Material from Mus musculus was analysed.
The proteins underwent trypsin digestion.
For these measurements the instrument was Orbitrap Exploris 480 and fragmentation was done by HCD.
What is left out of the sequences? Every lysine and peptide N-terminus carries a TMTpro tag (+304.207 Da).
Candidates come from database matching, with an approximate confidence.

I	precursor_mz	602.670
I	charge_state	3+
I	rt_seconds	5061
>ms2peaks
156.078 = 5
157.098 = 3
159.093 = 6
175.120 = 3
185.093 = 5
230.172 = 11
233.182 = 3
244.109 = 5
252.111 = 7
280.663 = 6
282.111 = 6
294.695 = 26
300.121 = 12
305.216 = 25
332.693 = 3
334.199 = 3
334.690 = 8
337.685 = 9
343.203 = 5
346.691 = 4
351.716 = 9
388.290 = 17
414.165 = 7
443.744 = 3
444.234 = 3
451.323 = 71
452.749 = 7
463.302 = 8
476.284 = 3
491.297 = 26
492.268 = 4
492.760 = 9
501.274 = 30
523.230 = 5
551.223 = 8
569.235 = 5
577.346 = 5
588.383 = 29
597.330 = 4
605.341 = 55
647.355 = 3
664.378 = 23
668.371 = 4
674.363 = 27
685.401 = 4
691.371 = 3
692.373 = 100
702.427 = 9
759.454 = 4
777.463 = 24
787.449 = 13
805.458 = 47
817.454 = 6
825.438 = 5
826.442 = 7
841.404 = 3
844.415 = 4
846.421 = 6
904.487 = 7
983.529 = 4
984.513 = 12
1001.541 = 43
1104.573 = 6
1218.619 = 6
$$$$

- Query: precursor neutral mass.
  The expression (m/z − 1.00728) × 3 evaluates to 1804.988 Da.

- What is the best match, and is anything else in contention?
  WNSLPSDNHK
Estimated confidence: 99%

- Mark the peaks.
  451.323 y1, 588.383 y2, 294.695 y2++, 702.427 y3, 351.716 y3++, 817.454 y4, 904.487 y5, 452.749 y5++, 1001.541 y6, 501.274 y6++, 491.297 b1, 605.341 b2, 692.373 b3, 805.458 b4, 1104.573 b7, 1218.619 b8, 685.401 y3-NH3, 343.203 y3-NH3++, 443.744 y5-H2O++, 444.234 y5-NH3++, 983.529 y6-H2O, 984.513 y6-NH3, 492.268 y6-H2O++, 492.760 y6-NH3++, 674.363 b3-H2O, 787.449 b4-H2O, 463.302 a1, 577.346 a2, 664.378 a3, 777.463 a4, 157.098 internal-PS-CO, 185.093 internal-PS, 252.111 internal-NH, 282.111 internal-PSD-H2O, 300.121 internal-PSD, 414.165 internal-PSDN, 551.223 internal-PSDNH, 159.093 imm(W), 305.216 whole tag